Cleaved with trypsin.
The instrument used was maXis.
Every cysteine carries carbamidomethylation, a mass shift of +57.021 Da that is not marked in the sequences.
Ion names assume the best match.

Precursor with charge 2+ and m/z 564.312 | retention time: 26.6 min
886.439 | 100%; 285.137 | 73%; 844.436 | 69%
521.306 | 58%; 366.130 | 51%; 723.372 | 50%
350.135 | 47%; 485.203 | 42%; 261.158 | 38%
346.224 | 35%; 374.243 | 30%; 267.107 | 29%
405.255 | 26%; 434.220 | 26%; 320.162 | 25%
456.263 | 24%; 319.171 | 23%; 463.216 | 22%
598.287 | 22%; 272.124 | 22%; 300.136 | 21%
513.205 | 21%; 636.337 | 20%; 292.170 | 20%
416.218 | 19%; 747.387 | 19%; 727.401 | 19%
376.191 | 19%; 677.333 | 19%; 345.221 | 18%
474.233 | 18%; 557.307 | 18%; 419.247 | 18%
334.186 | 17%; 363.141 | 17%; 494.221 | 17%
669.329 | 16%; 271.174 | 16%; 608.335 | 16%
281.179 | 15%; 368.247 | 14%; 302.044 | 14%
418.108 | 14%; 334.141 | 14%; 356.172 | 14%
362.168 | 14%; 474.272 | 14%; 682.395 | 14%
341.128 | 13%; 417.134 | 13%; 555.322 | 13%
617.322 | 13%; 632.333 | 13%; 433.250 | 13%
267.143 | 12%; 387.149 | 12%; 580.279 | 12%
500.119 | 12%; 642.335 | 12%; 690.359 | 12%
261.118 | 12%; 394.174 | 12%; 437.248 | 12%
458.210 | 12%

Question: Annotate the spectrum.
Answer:
y2 261.158
y3 374.243
y4 521.306
y5 636.337
y6 723.372
y7 886.439
b3 405.255
b4-H2O 474.272
SDF internal 350.135
YSD internal 366.130
DFI internal 376.191
YSDF internal 513.205

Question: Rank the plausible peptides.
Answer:
#1 IKYSDFINK	0.99

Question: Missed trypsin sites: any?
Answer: 1, on the C-terminal side of K2.

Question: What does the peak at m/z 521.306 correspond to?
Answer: It is y4 at m/z 521.306: the last 4 residues (FINK), charge 1+.

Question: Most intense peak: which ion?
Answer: It is y7 at m/z 886.439: the last 7 residues (YSDFINK), charge 1+.

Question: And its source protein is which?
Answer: DNA topoisomerase 2 (LOC123401725, A0A8I6YCV4), residues 677 to 685.